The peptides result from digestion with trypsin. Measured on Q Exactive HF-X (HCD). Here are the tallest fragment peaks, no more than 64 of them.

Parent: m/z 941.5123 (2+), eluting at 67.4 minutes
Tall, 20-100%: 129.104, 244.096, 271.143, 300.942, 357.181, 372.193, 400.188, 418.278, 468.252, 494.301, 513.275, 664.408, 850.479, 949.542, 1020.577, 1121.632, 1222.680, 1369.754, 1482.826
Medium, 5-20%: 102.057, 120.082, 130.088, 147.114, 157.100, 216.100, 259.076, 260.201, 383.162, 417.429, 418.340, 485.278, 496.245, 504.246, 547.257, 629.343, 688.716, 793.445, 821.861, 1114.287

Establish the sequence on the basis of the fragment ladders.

The precursor at m/z 941.5123 with charge 2+ has a neutral mass of 1881.010 Da.

y ladder (C-terminus first), start = water + proton (19.018):
y1 147.114: +128.096 = K
y2 260.201: +113.087 = L/I
y4 494.301: +234.100 = a mass that would fit A + Y, or F + S, or H + P
y6 664.408: +170.107 = a mass that would fit A + V, or G + L/I
y7 793.445: +129.037 = E
y8 850.479: +57.034 = G
y9 949.542: +99.063 = V
y10 1020.577: +71.035 = A
y11 1121.632: +101.055 = T
y12 1222.680: +101.048 = T
y13 1369.754: +147.074 = F
y14 1482.826: +113.072 = L/I
What remains between the final y ion and the whole peptide (MH+)? 399.19 = an open gap

From a start of one proton (1.007), the b ions read from the N-terminal end:
b 157.100: +156.093 = a mass that would fit R, or G + V
b 271.143: +114.043 = N
b 400.188: +129.045 = E
b 513.275: +113.087 = L/I

Putting the steps together: [gap 156.093]NELFTTAVGE[gap 170.107][gap 234.100]LK. This is not a full sequence. Each L may be isoleucine.

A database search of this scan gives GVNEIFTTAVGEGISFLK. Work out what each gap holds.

156.093 Da is GV, whose residues add up to 156.090.
170.107 Da is GI, whose residues add up to 170.106.
234.100 Da is SF, whose residues add up to 234.100.
Calculated mass 1880.988 Da; observed 1881.010 Da.

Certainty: high
Fragment matches: 147.114 (y1), 260.201 (y2), 494.301 (y4), 664.408 (y6), 793.445 (y7), 850.479 (y8), 949.542 (y9), 1020.577 (y10), 1121.632 (y11), 1222.680 (y12), 1369.754 (y13), 1482.826 (y14), 157.100 (b2), 271.143 (b3), 400.188 (b4), 513.275 (b5), 130.088 (y1-NH3), 383.162 (b4-NH3), 496.245 (b5-NH3), 129.104 (a2), 372.193 (a4), 485.278 (a5), 216.100 (NE-CO internal), 244.096 (NE internal), 357.181 (NEI internal), 102.057 (imm(E)), 120.082 (imm(F))